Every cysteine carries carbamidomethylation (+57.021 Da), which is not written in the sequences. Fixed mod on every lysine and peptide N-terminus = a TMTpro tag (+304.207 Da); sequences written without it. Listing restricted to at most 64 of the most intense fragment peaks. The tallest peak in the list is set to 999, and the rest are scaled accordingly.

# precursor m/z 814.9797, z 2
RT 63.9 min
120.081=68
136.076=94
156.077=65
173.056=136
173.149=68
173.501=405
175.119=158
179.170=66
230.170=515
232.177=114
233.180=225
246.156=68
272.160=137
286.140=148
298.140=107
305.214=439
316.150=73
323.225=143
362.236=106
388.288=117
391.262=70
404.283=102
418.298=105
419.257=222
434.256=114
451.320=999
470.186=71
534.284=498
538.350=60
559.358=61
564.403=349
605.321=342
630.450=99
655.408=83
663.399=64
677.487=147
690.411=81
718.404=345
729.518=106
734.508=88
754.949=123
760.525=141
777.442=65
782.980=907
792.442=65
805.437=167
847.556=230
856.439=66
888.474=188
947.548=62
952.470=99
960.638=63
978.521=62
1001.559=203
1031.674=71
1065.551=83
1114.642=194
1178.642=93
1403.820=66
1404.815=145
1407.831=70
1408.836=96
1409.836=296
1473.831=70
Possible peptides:
* NDALSM[+15.9949]IIK	uncertain
* NDAISM[+15.9949]IIK	uncertain
Precursor neutral mass: 1627.945 Da
Labelled peaks (top candidate): [(451.320, "y1"), (782.980, "precursor-CH4SO(2+)"), (534.284, "b2"), (305.214, "tag ion"), (564.403, "y2"), (718.404, "b4"), (605.321, "b3"), (847.556, "y5-CH4SO"), (419.257, "b1"), (1001.559, "b7-CH4SO"), (1114.642, "b8-CH4SO"), (888.474, "b6-CH4SO"), (805.437, "b5"), (677.487, "y3"), (760.525, "y4-CH4SO"), (272.160, "int(ALS)"), (952.470, "b6"), (1178.642, "b8"), (1065.551, "b7"), (690.411, "a4"), (1031.674, "y7-CH4SO"), (391.262, "a1"), (777.442, "a5"), (960.638, "y6-CH4SO")]

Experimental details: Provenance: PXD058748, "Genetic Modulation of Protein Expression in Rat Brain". Organism(s): Rattus norvegicus. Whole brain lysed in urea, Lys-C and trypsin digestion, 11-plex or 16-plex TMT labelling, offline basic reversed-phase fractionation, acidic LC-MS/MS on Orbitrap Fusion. Recorded for this sample: material: whole brain. The digesting enzyme was trypsin. Recorded with HCD fragmentation (instrument: Orbitrap Fusion).